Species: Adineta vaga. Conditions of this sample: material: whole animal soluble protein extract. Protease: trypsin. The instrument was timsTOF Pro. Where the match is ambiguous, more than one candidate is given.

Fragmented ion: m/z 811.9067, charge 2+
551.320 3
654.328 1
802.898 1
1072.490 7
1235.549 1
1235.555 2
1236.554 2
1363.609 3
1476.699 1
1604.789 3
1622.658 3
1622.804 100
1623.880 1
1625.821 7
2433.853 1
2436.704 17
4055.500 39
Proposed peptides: {"VSELREENDYQLK": "fairly confident"}
Chemical formula: C69H111N19O26 | Error: +2.5 ppm | Intensity explained: 62% | Observed mass: 1621.799 Da | Order not fixed by the main ion series: V1-E3, L4-D9
Peaks accounted for:
551.320 → y4
654.328 → y10++
802.898 → prec-H2O++
1072.490 → b9
1235.555 → b10
1236.554 → b10 isotope
1363.609 → b11
1476.699 → b12
1622.804 → prec